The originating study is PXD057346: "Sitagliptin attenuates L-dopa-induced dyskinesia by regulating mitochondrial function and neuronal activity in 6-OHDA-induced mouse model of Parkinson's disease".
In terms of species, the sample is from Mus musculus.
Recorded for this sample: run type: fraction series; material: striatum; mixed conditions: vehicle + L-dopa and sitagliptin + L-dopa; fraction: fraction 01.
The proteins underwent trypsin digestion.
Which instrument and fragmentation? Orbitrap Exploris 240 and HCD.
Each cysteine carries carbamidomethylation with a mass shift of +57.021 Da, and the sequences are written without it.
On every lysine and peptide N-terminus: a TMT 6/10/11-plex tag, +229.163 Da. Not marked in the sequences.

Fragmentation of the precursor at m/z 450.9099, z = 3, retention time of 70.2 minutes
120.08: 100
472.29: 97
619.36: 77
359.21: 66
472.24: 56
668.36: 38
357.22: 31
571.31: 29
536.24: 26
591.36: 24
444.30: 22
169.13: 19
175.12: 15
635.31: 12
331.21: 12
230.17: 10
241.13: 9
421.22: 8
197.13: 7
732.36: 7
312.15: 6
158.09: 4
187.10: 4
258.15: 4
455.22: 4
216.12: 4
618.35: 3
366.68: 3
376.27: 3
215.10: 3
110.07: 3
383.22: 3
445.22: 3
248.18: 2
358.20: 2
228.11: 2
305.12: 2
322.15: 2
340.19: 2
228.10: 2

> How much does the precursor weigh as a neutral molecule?
1349.708 Da, which is the difference m/z − 1.00728 multiplied by 3.

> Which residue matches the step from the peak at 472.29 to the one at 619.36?
With a residue mass of 147.07, phenylalanine (F) matches the gap of 147.07.

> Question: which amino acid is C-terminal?
The residue is arginine (R).

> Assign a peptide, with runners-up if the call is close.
{"ELFPVDVM[+15.9949]R": 0.99}

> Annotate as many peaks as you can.
y1 (175.12); y2 (322.15); y3 (421.22); y4 (536.24); y5 (635.31); y6 (732.36); y6^2+ (366.68); b1 (359.21); b2 (472.29); b3 (619.36); y1-NH3 (158.09); y2-CH4SO (258.15); y2-NH3 (305.12); y3-CH4SO (357.22); y4-CH4SO (472.24); y5-CH4SO (571.31); y6-CH4SO (668.36); a1 (331.21); a2 (444.30); a3 (591.36); internal PV-CO (169.13); internal VD-CO (187.10); internal PV (197.13); internal VD (215.10); internal PVD (312.15); internal LFP (358.20); Imm-F (120.08); intact tag (230.17)